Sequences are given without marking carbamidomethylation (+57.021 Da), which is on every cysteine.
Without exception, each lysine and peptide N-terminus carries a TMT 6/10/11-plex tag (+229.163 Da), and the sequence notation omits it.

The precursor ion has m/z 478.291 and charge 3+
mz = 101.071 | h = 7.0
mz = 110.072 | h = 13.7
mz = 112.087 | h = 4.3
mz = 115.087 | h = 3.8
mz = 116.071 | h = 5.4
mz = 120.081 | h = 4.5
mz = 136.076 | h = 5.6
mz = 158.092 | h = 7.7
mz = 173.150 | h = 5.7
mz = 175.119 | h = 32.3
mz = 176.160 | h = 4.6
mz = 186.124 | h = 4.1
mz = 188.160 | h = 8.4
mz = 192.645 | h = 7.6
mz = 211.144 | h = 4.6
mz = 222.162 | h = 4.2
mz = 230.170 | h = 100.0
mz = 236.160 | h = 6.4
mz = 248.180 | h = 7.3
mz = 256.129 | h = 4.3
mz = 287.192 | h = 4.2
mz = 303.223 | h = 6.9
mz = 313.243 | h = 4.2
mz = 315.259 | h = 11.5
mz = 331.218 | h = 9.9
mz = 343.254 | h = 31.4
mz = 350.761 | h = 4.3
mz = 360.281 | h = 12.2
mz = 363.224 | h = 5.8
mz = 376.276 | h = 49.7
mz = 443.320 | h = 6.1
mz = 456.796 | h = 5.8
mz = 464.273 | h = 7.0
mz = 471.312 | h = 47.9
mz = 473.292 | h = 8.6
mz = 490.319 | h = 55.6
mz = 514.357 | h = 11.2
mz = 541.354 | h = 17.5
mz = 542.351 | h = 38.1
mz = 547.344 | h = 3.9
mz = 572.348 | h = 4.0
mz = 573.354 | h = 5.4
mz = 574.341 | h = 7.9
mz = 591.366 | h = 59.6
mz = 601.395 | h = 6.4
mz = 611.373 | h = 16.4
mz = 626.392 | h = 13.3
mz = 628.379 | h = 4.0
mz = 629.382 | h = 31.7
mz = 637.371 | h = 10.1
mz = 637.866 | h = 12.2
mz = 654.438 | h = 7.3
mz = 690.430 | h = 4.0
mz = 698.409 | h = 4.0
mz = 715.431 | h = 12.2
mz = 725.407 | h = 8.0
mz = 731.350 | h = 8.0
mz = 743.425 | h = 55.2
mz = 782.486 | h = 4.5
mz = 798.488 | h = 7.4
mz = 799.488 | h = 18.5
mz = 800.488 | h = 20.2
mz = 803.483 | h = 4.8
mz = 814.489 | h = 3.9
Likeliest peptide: LQASNVTNK
Assignment confidence: firm
Modifications: only the fixed ones | Formula: C56[13C]8H111N15[15N]2O19 | Bonds covered: 8 of 8 | Species: Homo sapiens | Observed mass: 1431.851 Da | Order not fixed by the main ion series: none
Peak assignments:
  101.071 imm Q
  230.170 intact tag
  315.259 a1
  343.254 b1
  376.276 y1
  443.320 a2
  471.312 b2
  473.292 y2-NH3
  490.319 y2
  514.357 a3
  542.351 b3
  573.354 y3-H2O
  574.341 y3-NH3
  591.366 y3
  611.373 b4-H2O
  629.382 b4
  690.430 y4
  715.431 a5
  725.407 b5-H2O
  743.425 b5

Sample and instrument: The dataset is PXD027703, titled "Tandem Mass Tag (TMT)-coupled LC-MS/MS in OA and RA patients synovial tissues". Species of origin: Homo sapiens. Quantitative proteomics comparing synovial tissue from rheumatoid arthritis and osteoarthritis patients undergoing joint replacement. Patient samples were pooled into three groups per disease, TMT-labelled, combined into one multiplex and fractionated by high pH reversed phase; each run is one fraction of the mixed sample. Sample details: run type: fraction series; material: synovial tissue; mixed groups: rheumatoid arthritis pools and osteoarthritis pools; extract: high pH reversed-phase peptide fraction. enzyme=trypsin. Precursors were fragmented using HCD; instrument: Q Exactive.